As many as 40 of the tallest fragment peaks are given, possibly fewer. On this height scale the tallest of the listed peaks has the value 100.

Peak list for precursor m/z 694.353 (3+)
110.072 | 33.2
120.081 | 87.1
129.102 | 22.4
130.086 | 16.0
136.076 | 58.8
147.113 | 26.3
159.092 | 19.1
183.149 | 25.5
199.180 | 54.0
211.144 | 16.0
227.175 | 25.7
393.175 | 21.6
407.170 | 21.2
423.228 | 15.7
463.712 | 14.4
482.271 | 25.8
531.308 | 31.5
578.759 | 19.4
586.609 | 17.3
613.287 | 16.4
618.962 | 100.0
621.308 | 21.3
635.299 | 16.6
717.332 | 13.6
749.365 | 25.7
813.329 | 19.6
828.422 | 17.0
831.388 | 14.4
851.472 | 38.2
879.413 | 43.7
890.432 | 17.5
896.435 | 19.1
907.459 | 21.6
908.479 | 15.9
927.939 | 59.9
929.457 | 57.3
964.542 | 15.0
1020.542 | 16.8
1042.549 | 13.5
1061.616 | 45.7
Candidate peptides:
#1 LLPPYASC(+57.02)HLTELYFEK (firm, 99%)
Modified residues: carbamidomethylation on C8
Calculated mass: 2080.0339 Da
Explained intensity: 62%
Protein match: Prostatic acid phosphatase (ACP3, P15309)
Location: 306-322
Labelled peaks:
110.072 → imm. H
120.081 → imm. F
129.102 → y1-H2O
130.086 → y1-NH3
136.076 → imm. Y
147.113 → y1
183.149 → internal LP-CO
199.180 → a2
211.144 → internal LP
227.175 → b2
423.228 → y3
586.609 → y14^3
618.962 → y15^3
749.365 → y12^2
828.422 → y6
879.413 → y14^2
927.939 → y15^2
929.457 → y7
1042.549 → y8

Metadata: The sample is from Homo sapiens. Sample details: material: FFPE prostate tissue; extract: whole cell protein extract; method: super-SILAC spike-in, SAX fractionation, Q Exactive. Fragmentation = HCD.